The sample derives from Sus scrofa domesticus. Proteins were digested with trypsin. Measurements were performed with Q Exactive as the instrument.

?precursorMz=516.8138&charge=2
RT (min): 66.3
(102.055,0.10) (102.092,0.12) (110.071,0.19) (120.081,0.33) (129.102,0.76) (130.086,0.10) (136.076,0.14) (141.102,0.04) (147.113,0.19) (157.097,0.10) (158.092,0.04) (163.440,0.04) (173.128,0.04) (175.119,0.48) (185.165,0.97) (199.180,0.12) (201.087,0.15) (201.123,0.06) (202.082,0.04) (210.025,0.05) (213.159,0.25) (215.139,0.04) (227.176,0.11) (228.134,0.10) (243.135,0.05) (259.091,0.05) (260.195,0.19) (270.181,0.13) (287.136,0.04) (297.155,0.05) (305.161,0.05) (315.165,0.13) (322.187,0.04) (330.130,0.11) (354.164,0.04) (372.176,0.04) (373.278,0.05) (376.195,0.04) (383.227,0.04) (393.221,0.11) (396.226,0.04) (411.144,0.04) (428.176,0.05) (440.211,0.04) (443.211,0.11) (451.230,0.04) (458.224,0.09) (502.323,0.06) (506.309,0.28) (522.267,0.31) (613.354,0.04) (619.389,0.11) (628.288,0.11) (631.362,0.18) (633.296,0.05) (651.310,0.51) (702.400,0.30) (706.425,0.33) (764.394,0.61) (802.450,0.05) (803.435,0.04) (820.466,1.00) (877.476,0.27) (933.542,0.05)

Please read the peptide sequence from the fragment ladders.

The precursor is at m/z 516.8138, its charge is 2+, and its neutral mass is 1031.613 Da.

y series | from C-terminus | start H2O + H+ (19.018):
y1 175.119: +156.101 = R
y2 322.187: +147.068 = F
y3 393.221: +71.034 = A
y4 506.309: +113.088 = L/I
y5 619.389: +113.080 = L/I
y6 706.425: +87.036 = S
y7 820.466: +114.041 = N
y8 933.542: +113.076 = L/I
Gap between the last y ion and the whole peptide (MH+): 99.08 = V

The spectrum is assigned to VINSILAFR, calculated mass 1031.613 Da. These steps cannot tell L from I.

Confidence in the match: secure
Peak labels: {"820.466": "y7", "185.165": "a2", "175.119": "y1", "706.425": "y6", "120.081": "imm. F", "506.309": "y4", "213.159": "b2", "315.165": "internal INS", "199.180": "internal IL-28", "393.221": "y3", "619.389": "y5", "227.176": "internal IL", "228.134": "internal IN", "201.123": "internal SI", "305.161": "y2-17", "297.155": "internal INS-18", "933.542": "y8", "802.450": "y7-18", "158.092": "y1-17", "322.187": "y2", "202.082": "internal NS", "376.195": "y3-17", "803.435": "y7-17", "173.128": "internal SI-28", "396.226": "b4-18"}